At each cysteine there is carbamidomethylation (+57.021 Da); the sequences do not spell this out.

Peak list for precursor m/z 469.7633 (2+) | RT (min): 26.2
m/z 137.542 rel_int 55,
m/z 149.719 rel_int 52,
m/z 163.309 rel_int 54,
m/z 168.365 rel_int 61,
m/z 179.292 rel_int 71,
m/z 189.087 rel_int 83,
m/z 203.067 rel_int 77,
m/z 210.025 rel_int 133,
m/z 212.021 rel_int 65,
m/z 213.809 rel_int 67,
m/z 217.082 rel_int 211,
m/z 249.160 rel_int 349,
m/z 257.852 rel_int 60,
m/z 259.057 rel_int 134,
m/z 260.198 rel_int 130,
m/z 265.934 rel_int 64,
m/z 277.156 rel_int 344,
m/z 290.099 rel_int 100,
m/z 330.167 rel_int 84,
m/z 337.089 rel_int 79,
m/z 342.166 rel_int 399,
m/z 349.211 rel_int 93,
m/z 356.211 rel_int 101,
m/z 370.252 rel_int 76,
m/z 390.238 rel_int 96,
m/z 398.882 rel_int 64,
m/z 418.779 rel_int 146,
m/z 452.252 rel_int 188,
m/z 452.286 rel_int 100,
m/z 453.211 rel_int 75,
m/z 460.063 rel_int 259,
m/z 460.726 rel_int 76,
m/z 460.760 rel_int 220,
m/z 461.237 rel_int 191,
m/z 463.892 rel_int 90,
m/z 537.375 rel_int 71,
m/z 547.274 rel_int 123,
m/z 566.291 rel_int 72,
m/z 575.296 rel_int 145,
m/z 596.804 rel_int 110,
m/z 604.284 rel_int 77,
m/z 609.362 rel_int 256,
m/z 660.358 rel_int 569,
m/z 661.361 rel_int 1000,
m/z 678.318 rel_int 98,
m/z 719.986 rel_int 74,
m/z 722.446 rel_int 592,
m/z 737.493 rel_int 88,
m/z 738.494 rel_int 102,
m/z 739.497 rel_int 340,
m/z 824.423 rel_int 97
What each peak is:
y3: 349.211
y5: 609.362
y6: 722.446
b2: 217.082
b3: 330.167
a2: 189.087
prec-18^2+: 460.760
Proposed sequence: SELFITTK (70%)
Neutral mass: 937.512 Da

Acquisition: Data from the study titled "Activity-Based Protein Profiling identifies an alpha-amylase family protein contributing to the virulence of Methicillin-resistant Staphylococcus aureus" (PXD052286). Sample species: Staphylococcus aureus. Conditions of this sample: strain: USA300 JE2; material: cells; medium: tryptic soy agar with 100 mM MgCl2; time: 24 h growth; extract: streptavidin enrichment of probe-labelled proteins. Digest: trypsin. Note that the data were acquired on LTQ Orbitrap with CID fragmentation.